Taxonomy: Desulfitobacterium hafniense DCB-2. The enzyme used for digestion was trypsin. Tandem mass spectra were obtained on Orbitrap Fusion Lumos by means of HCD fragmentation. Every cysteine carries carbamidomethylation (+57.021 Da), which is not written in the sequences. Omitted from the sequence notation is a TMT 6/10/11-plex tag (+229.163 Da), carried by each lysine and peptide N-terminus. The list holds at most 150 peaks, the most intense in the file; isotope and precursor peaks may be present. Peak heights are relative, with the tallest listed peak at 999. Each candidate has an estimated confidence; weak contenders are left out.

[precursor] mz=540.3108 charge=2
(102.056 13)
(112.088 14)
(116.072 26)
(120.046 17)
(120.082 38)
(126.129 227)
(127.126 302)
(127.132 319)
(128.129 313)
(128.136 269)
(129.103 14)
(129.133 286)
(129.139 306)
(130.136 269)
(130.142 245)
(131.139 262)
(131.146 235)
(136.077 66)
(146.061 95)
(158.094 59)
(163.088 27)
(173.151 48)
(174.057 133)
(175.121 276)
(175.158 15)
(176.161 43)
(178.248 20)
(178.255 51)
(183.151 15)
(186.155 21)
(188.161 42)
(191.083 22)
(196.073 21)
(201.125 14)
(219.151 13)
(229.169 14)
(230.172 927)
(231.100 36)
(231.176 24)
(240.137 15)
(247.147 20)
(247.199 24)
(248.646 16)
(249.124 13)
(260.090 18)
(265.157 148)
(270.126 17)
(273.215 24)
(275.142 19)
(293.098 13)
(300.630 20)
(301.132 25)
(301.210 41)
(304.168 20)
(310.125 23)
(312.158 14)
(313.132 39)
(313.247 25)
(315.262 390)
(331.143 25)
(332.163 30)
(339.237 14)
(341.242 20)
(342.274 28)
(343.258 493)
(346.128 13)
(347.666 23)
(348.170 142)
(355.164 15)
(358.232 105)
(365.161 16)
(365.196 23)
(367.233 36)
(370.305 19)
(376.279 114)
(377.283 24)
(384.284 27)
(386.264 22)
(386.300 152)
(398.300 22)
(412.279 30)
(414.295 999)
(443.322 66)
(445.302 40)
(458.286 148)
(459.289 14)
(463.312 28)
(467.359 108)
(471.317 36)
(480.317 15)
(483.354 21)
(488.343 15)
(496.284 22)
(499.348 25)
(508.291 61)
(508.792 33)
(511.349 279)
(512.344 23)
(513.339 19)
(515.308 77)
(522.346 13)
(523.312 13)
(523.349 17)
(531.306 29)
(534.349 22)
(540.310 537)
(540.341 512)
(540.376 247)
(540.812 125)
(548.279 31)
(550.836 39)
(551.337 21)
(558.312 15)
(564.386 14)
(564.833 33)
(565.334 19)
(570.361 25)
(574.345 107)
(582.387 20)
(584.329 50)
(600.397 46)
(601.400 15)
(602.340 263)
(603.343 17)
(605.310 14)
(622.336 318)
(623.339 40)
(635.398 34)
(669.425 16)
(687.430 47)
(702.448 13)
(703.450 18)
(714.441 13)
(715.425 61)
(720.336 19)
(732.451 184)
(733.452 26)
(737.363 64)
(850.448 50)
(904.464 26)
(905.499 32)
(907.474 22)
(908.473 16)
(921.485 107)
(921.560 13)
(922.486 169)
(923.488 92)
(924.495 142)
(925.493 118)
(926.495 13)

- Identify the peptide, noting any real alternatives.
  * LDGSLW(kyn)R [90%]

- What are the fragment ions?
  175.121 is y1; 365.196 is y2; 622.336 is y5; 737.363 is y6; 343.258 is b1; 458.286 is b2; 515.308 is b3; 602.340 is b4; 715.425 is b5; 905.499 is b6; 158.094 is y1-17; 348.170 is y2-17; 605.310 is y5-17; 720.336 is y6-17; 584.329 is b4-18; 315.262 is a1; 574.345 is a4; 687.430 is a5; 531.306 is precursor-18^2; 540.310 is precursor^2; 260.090 is internal-DGS; 112.088 is R-17 immonium; 230.172 is tag ion; 126.129 is reporter; 127.126 is reporter; 127.132 is reporter; 128.129 is reporter; 128.136 is reporter; 129.133 is reporter; 129.139 is reporter; 130.136 is reporter; 130.142 is reporter; 131.139 is reporter; 131.146 is reporter; 231.176 is tag ion M+1; 459.289 is b2 M+1; 540.812 is precursor^2 M+1; 603.343 is b4 M+1; 623.339 is y5 M+1

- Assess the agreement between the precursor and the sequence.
  Expected m/z 540.3060; deviation +8.9 ppm.

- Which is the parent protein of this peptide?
  FAD:protein FMN transferase (Dhaf_1504, B8FP31), residues 225 to 231.

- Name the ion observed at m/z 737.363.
  m/z: 737.363 | Ion: y6 | Description: the last 6 residues (DGSLWR), charge 1+

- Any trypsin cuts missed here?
  Missed sites: 0.